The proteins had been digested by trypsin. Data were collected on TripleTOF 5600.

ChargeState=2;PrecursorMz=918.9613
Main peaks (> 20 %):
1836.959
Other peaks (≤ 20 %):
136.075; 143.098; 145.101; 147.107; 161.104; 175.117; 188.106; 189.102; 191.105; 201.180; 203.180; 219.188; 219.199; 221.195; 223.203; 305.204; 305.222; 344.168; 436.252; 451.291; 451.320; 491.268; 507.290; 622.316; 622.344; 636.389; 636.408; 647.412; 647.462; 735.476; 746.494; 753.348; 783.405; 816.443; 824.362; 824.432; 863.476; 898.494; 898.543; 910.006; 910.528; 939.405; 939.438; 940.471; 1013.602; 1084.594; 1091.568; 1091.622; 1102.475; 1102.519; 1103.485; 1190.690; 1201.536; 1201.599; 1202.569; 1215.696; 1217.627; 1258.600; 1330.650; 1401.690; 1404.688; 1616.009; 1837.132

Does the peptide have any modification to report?
The answer is yes: an iTRAQ 8-plex tag on the N-terminus and an iTRAQ 8-plex tag on K11.

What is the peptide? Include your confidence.
(itraq8)-MADMADYVGQK(itraq8) (99%)

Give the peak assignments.
436.252 b1; 451.320 y1; 622.316 b3; 939.438 b6; 898.543 y5; 636.389 y3; 507.290 b2; 136.075 imm(Y); 753.348 b4; 1102.475 b7; 1401.690 y10; 735.476 y4; 1084.594 y7; 1258.600 b9; 1201.536 b8; 1330.650 y9

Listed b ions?
b1, b2, b3, b4, b6, b7, b8 and b9.

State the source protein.
Oleosin Ara h 14.0101 (Q9AXI1), residues 146 to 156 (shared; other genes: 3).